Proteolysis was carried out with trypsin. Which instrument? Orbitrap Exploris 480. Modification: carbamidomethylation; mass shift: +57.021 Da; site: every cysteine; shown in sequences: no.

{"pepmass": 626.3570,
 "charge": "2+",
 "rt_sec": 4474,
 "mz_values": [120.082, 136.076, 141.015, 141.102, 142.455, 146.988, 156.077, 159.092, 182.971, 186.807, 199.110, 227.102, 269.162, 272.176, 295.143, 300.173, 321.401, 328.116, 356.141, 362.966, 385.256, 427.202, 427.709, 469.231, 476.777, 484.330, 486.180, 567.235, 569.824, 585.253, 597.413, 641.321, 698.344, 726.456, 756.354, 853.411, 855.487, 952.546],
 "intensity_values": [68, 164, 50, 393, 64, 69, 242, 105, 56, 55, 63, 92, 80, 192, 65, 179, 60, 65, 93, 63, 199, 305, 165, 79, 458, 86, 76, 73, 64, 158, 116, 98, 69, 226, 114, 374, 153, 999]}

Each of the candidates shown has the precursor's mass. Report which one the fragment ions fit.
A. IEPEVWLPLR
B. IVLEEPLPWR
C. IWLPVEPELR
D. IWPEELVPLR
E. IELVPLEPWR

Choice D, IWPEELVPLR.

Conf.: 99%
Peak identities: y3 (385.256), y4 (484.330), y5 (597.413), y6 (726.456), y7 (855.487), y8 (952.546), y8^2 (476.777), y9^2 (569.824), b2 (300.173), a2 (272.176), internal PE-28 (199.110), internal PE (227.102), internal PEEL (469.231), imm W (159.092)